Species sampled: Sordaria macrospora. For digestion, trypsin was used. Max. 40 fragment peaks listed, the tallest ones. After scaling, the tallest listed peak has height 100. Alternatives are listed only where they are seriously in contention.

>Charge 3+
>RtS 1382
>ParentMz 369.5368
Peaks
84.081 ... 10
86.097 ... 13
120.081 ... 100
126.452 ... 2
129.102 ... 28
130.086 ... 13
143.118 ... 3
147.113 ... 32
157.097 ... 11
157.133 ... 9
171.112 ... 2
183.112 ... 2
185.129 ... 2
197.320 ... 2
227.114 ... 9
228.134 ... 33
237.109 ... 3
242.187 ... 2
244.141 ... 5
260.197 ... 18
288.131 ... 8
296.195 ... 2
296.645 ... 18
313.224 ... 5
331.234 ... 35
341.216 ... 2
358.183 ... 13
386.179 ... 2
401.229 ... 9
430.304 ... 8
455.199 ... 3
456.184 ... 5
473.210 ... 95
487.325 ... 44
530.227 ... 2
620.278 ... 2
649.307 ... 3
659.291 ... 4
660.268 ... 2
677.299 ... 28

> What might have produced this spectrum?
- SRNDFGVALK - secure, 99%

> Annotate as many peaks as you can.
147.11 is y1 +K, 260.20 is y2 +L, 331.23 is y3 +A, 430.30 is y4 +V, 487.33 is y5 +G, 244.14 is b2 +SR, 358.18 is b3 +N, 473.21 is b4 +D, 237.11 is b4^2, 620.28 is b5 +F, 677.30 is b6 +G, 129.10 is y1-H2O, 130.09 is y1-NH3, 242.19 is y2-H2O, 313.22 is y3-H2O, 227.11 is b2-NH3, 455.20 is b4-H2O, 456.18 is b4-NH3, 659.29 is b6-H2O, 660.27 is b6-NH3, 649.31 is a6, 143.12 is internal VA-CO, 157.10 is internal GV, 157.13 is internal AL-CO, 171.11 is internal VA, 185.13 is internal AL, 228.13 is internal GVA, 341.22 is internal GVAL, 386.18 is internal RND, 84.08 is Imm-K-NH3, 86.10 is Imm-L/I, 120.08 is Imm-F

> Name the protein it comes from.
5'-3' exoribonuclease 1 (SMACR_06532, A0A8S8ZW71), residues 665 to 674.

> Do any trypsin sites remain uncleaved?
Cleavage was missed after R2, for a total of 1.

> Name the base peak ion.
Peak m/z 120.081 -> Imm-F: the immonium ion of phenylalanine.